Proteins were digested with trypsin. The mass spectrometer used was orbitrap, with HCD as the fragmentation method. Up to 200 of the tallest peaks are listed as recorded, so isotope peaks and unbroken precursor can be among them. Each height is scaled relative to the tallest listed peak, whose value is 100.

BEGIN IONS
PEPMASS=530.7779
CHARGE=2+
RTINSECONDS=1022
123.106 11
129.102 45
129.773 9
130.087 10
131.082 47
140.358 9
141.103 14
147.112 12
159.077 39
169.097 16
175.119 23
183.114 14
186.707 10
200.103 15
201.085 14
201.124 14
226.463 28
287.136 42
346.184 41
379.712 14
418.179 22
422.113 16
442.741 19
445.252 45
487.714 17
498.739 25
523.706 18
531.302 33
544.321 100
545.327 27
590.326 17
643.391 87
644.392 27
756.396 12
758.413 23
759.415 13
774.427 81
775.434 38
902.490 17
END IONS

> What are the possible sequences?
SAQMVVVGNR
Confidence: 0.90

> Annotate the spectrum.
y5 = 544.321, y6 = 643.391, y7 = 774.427, a2 = 131.082, y4 = 445.252, b3 = 287.136, y3 = 346.184, b2 = 159.077, y7 isotope = 775.434, y6 isotope = 644.392, y5 isotope = 545.327, y1 = 175.119, b4 = 418.179, y8 = 902.490, internal AQ = 200.103

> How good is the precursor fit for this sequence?
Against the calculated m/z of 530.7820, the error is -7.8 ppm.

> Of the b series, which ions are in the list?
b2, b3 and b4.

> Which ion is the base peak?
m/z 544.321 corresponds to y5, i.e. the last 5 residues (VVGNR), charge 1+.